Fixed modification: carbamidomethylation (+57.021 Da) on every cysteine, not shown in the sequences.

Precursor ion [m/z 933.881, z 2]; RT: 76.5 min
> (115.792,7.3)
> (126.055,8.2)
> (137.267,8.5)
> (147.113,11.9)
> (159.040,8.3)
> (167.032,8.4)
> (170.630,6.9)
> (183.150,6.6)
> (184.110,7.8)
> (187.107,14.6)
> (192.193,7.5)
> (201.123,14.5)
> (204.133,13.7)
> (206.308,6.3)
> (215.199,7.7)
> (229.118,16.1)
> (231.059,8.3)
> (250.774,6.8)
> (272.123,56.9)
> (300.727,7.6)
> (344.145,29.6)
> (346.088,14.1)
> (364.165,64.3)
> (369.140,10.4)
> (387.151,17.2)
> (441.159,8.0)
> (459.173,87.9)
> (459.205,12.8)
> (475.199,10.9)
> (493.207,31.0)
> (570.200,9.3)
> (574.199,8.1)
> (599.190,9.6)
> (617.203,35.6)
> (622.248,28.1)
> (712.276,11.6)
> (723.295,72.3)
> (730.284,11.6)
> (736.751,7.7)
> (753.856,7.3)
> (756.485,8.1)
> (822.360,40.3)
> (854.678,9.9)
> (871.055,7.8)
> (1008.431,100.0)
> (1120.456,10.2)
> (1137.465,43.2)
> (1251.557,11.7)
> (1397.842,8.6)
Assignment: [+43.0058]-DIDDDLEGEVTEECGK
Confidence: confident
Mods: carbamylation on the N-terminus
Elemental formula: C73H115N19O36S
Intensity explained: 82%
Protein match: Poly(U)-binding-splicing factor PUF60 (PUF60, Q9UHX1)
Position in protein: 474-489
Protein's organism: Homo sapiens
Neutral mass: 1865.747 Da
Interpreted peaks:
- y1, 147.11
- y2, 204.13
- y3, 364.17
- y4, 493.21
- y5, 622.25
- y6, 723.30
- y7, 822.36
- y9, 1008.43
- y10, 1137.47
- b1, 159.04
- b2, 272.12
- b3, 387.15
- b5, 617.20
- b6, 730.28
- y2-NH3, 187.11
- y4-H2O, 475.20
- y10-NH3, 1120.46
- b3-H2O, 369.14
- b5-H2O, 599.19
- b6-H2O, 712.28
- internal VT, 201.12
- internal ID, 229.12
- internal DD, 231.06
- internal IDD, 344.15
- internal DDD, 346.09
- internal IDDD, 459.17
- internal EVTE, 459.21

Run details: Taxonomy: Homo sapiens. Digested with trypsin. Spectra were acquired by HCD fragmentation.